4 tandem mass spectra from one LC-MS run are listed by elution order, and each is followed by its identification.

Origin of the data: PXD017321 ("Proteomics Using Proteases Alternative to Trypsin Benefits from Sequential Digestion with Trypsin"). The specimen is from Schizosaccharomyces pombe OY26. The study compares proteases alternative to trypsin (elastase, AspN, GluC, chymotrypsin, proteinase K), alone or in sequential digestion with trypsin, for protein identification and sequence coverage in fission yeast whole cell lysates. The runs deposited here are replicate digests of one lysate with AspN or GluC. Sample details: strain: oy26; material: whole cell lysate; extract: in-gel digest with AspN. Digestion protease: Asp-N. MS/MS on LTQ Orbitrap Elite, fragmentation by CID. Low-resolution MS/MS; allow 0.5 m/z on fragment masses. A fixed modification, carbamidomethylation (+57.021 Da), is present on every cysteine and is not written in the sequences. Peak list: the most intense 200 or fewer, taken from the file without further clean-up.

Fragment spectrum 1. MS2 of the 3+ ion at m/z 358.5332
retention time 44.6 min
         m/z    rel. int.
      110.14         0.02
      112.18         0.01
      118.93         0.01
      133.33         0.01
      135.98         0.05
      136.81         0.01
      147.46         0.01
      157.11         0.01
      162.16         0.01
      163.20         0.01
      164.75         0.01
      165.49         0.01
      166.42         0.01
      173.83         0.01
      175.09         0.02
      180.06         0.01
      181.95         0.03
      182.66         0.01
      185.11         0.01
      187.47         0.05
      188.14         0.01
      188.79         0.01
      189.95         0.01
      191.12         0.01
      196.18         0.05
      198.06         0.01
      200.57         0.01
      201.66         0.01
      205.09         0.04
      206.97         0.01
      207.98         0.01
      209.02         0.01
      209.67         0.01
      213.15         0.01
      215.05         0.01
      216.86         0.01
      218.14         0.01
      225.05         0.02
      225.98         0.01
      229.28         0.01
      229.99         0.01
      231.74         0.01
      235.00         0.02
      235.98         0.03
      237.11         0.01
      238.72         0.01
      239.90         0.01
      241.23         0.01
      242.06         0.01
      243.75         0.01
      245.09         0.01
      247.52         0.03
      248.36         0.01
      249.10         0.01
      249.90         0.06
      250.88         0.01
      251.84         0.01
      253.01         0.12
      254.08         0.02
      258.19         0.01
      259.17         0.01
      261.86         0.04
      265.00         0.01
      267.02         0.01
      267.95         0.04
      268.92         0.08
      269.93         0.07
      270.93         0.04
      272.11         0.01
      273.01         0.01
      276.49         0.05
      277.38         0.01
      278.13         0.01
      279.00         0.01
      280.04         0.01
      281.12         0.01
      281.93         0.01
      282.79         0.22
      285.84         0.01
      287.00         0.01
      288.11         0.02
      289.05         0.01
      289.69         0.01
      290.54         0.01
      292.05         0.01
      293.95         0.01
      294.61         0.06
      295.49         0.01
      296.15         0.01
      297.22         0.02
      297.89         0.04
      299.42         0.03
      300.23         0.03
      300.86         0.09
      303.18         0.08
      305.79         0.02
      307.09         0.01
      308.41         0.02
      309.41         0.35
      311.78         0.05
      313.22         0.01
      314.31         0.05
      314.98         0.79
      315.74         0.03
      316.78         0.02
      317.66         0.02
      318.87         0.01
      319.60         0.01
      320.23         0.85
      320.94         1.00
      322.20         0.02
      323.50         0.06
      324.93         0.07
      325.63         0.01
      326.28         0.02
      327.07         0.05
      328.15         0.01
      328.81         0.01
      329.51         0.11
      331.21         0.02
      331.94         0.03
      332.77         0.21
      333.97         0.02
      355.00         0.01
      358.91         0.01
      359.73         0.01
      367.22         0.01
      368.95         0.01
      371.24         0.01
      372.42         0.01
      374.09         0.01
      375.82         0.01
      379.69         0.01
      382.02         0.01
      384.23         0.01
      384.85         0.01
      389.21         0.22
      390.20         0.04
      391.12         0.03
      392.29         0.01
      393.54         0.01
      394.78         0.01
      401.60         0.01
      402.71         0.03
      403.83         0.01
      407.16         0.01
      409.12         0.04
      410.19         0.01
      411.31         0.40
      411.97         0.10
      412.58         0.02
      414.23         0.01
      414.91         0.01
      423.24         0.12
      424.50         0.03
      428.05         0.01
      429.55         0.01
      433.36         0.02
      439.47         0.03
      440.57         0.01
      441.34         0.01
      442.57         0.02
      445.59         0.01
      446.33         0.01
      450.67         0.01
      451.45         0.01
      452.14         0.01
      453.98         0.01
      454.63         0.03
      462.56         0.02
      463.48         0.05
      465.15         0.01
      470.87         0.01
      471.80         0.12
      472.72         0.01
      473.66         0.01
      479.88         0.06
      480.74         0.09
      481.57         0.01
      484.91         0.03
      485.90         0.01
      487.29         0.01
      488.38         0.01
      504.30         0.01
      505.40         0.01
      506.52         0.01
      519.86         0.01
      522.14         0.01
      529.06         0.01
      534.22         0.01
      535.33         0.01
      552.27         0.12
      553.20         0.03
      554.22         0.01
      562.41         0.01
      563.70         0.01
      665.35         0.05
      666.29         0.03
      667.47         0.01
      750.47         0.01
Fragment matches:
389.21 → y3
552.27 → y4
665.35 → y5
411.31 → y6²⁺
479.88 → y7²⁺
320.23 → y7³⁺
253.01 → b2
409.12 → b3
471.80 → b7²⁺
314.98 → b7³⁺
225.05 → a2
110.14 → H immonium
135.98 → Y immonium
390.20 → y3 iso1
410.19 → b3 iso1
553.20 → y4 iso1
666.29 → y5 iso1
Potential peptides:
1. DHRLYTRL	99%
Theoretical neutral mass: 1072.5778 Da
Error: -0.0 ppm
Explained intensity: 38%
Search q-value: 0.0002
Measured neutral mass: 1072.578 Da

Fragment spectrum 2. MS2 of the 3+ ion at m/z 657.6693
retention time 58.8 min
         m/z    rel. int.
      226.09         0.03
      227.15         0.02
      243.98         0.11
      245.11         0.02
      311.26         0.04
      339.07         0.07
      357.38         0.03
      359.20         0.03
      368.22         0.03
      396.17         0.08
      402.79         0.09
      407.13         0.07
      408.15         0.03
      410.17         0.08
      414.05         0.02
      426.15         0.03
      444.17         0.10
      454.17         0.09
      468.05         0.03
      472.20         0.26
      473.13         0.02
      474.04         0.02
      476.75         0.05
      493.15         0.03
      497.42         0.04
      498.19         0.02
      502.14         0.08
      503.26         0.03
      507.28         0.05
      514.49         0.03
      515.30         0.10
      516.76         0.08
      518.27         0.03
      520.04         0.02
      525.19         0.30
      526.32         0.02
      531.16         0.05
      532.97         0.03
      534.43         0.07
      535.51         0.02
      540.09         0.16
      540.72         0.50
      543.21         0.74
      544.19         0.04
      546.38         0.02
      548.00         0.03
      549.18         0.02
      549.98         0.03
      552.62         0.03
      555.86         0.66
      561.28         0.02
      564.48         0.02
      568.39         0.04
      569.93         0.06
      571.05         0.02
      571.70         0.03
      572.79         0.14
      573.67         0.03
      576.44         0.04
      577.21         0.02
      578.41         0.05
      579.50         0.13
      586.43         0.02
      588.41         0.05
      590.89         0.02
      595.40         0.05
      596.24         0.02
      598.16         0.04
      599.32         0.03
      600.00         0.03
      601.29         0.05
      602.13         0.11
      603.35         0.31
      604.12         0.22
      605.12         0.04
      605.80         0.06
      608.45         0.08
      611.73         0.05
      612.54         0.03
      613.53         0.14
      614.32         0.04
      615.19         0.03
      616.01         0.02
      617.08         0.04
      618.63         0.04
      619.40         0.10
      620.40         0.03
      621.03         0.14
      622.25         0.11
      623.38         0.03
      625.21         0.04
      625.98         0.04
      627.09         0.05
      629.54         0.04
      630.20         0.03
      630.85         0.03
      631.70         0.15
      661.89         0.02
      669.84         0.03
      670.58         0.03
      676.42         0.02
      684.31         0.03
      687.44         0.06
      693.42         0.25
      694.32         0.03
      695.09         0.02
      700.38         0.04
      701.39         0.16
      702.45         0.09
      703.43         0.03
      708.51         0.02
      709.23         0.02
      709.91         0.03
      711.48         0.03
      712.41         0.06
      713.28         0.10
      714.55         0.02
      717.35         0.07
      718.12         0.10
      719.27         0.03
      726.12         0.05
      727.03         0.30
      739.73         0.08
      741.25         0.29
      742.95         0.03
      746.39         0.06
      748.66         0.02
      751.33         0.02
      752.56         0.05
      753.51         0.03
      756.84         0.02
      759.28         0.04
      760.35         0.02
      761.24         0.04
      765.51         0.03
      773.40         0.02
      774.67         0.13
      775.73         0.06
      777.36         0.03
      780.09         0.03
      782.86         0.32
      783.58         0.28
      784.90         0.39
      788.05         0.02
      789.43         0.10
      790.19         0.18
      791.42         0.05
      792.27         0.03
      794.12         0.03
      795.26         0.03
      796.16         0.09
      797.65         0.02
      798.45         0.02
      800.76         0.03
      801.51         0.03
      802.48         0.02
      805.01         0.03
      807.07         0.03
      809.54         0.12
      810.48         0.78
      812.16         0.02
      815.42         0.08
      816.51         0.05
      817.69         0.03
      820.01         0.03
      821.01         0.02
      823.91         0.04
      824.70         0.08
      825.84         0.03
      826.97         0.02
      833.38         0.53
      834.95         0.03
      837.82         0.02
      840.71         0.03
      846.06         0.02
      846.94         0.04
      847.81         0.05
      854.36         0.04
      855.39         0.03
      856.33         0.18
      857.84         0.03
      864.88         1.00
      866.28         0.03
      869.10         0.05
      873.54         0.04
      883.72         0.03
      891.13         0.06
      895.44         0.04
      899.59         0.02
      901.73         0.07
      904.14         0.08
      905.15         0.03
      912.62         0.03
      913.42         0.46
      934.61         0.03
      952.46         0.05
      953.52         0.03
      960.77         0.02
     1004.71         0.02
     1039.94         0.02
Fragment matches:
701.39 → y6
815.42 → y7
952.46 → y8
540.72 → y9²⁺
782.86 → y13²⁺
864.88 → y14²⁺
243.98 → b2
407.13 → b3
856.33 → b14²⁺
913.42 → b15²⁺
904.14 → b15-H2O²⁺
702.45 → y6 iso1
816.51 → y7 iso1
953.52 → y8 iso1
Potential peptides:
1. DQYLELEKHNPRSTIQ	99%
Theoretical neutral mass: 1969.9858 Da
Error: +0.2 ppm
Explained intensity: 19%
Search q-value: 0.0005
Measured neutral mass: 1969.986 Da

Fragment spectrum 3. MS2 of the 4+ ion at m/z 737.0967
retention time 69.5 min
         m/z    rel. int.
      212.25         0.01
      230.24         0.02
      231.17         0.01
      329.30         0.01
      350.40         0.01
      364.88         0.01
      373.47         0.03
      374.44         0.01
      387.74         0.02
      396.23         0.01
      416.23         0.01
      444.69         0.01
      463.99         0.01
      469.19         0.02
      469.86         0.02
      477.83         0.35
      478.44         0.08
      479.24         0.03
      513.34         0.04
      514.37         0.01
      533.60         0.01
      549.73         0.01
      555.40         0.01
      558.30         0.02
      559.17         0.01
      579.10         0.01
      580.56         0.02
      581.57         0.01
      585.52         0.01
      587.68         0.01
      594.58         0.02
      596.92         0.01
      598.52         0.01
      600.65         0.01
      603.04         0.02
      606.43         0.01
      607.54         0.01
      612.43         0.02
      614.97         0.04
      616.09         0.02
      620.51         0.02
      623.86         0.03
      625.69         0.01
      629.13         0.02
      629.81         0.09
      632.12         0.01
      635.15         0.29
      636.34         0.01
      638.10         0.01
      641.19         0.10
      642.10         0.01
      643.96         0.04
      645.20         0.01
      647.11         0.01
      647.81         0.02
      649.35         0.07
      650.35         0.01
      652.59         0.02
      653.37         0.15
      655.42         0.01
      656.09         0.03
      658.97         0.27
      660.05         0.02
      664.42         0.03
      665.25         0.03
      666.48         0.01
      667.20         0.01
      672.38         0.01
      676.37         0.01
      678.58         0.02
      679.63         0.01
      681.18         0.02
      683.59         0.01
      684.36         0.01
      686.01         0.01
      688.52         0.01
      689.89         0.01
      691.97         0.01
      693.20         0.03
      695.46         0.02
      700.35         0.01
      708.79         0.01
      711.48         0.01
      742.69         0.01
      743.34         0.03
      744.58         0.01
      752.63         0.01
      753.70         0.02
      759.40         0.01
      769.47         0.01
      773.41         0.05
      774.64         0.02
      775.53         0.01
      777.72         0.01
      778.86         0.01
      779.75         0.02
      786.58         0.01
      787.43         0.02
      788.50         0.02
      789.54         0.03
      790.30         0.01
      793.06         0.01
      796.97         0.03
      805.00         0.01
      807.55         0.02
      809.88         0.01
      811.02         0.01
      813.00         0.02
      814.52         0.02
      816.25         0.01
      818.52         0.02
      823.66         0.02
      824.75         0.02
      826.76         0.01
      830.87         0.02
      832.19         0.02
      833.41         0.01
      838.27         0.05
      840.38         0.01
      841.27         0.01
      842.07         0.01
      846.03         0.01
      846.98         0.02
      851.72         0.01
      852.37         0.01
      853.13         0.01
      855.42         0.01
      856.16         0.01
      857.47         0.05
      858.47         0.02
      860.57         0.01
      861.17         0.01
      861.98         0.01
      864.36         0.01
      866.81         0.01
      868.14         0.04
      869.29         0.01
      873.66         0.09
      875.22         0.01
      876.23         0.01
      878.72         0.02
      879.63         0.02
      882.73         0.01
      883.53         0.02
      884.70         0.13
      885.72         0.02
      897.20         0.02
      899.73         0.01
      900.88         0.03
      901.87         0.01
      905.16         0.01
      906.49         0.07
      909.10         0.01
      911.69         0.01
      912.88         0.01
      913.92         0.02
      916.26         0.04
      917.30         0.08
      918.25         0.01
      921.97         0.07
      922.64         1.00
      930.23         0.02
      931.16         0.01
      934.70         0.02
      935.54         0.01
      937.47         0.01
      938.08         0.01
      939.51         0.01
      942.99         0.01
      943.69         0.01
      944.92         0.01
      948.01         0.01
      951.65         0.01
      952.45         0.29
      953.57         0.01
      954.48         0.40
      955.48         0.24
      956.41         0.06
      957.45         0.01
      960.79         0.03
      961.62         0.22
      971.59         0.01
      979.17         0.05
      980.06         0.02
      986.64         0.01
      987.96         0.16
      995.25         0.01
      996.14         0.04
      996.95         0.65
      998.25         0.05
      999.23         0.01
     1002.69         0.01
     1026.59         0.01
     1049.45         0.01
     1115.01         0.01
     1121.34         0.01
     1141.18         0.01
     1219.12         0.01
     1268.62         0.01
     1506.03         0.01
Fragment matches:
857.47 → y6
954.48 → y7
477.83 → y7²⁺
513.34 → y8²⁺
695.46 → y11²⁺
917.30 → b16²⁺
641.19 → b17³⁺
996.95 → b18²⁺
884.70 → b23³⁺
635.15 → b17-H2O³⁺
658.97 → b18-H2O³⁺ or b18-NH3³⁺
858.47 → y6 iso1
955.48 → y7 iso1
Potential peptides:
1. DNVENGNEAKRSLEYNSAPNYRELY	99%
Theoretical neutral mass: 2944.3587 Da
Error: -0.4 ppm
Explained intensity: 35%
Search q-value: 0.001
Measured neutral mass: 2944.358 Da

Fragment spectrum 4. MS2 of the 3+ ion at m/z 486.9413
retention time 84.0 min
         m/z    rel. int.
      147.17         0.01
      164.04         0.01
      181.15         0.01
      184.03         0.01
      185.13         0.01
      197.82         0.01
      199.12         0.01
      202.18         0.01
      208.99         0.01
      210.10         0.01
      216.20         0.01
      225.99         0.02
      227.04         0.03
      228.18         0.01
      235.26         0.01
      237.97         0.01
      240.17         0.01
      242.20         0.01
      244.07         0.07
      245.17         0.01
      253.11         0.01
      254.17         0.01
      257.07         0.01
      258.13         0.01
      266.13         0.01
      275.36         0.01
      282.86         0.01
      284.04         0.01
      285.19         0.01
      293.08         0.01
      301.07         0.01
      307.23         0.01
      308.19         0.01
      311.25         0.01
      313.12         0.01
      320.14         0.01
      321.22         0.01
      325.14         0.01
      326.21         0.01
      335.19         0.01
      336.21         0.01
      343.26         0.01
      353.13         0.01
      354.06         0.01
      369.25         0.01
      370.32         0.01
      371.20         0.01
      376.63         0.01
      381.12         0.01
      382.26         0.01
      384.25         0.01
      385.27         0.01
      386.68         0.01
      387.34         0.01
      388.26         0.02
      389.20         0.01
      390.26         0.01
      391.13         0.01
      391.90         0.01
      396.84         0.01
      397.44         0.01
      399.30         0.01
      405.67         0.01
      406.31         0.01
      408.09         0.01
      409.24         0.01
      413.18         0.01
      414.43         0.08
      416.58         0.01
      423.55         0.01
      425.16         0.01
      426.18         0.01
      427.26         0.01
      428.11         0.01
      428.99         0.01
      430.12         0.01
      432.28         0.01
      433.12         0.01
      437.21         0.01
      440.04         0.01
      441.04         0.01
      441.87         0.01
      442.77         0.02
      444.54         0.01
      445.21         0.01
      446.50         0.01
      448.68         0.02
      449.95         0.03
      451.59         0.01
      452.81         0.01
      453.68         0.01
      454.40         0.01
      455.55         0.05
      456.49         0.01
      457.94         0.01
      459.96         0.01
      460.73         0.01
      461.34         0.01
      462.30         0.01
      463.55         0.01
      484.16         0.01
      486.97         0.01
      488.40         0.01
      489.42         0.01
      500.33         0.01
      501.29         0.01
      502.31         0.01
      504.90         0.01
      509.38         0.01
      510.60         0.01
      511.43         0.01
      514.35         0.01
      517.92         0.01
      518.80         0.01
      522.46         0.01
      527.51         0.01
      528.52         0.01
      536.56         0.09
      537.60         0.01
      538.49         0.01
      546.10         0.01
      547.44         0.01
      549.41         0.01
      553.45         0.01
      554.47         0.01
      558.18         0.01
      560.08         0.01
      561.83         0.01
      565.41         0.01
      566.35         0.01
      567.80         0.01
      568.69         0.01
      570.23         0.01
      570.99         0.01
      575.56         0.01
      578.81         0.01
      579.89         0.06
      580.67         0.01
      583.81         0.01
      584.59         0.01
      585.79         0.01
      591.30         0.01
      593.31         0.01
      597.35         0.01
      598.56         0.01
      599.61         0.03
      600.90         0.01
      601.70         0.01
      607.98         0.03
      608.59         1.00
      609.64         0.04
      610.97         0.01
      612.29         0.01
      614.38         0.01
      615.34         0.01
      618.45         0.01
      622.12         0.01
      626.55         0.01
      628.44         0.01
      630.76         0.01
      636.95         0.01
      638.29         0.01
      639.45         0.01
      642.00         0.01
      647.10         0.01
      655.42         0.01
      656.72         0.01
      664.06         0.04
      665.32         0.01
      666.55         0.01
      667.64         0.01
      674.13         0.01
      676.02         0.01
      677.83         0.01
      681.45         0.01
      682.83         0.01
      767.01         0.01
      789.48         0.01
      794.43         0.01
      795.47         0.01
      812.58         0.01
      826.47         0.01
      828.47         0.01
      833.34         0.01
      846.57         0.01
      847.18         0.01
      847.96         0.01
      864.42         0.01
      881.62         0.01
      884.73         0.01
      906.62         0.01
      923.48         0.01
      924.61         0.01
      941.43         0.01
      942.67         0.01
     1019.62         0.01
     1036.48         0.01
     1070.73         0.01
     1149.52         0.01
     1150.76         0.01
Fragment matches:
388.26 → y3
579.89 → y10²⁺
608.59 → y11²⁺
244.07 → b2
225.99 → b2-H2O
227.04 → b2-NH3
536.56 → y9²⁺ or b10²⁺
389.20 → y3 iso1
Potential peptides:
1. DQGSMLGRLLIQK	90%
Theoretical neutral mass: 1457.8024 Da
Error: -0.2 ppm
Explained intensity: 60%
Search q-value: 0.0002
Measured neutral mass: 1457.802 Da